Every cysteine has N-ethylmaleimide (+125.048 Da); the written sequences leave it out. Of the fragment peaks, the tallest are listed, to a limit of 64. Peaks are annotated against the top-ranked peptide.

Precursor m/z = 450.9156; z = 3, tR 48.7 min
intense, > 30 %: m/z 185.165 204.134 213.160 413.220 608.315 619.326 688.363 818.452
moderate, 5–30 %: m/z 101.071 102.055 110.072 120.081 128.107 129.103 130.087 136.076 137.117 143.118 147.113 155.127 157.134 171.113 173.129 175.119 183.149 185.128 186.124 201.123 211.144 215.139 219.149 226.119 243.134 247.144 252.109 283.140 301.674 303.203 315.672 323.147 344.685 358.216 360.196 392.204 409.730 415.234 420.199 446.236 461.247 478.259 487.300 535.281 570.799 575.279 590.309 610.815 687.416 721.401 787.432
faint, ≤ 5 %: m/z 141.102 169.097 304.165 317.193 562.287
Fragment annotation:
175.119	y1 +R
360.196	y3 +GQ
461.247	y4 +T
608.315	y5 +F
721.401	y6 +L
818.452	y7 +P
409.730	y7^2
478.259	y8^2 +H
535.281	y9^2 +N
570.799	y10^2 +A
619.326	y11^2 +P
413.220	y11^3
211.144	b2 +LP
315.672	b6^2
590.309	y5-18
562.287	y10-17^2
610.815	y11-17^2
183.149	a2
283.140	internal PAN
323.147	internal ANH
358.216	internal PLF
420.199	internal PANH
101.071	imm Q
110.072	imm H
120.081	imm F
Candidate peptides: {"LPANHPLFTGQR": 0.99}
Chemical formula: C61H95N19O16
Theoretical neutral mass: 1349.7204 Da
Precursor error: +3.4 ppm
Explained intensity: 40%
Backbone bonds with an ion: 10 of 11
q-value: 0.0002

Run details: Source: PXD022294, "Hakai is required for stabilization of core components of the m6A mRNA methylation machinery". The biological source of the sample is Drosophila melanogaster. Conditions of this sample: strain: S2R+; material: cells; silac mix: Hakai knockdown (heavy) vs lacZ control knockdown (light), forward. The peptides come from proteins digested with trypsin. Acquired on Q Exactive Plus with HCD.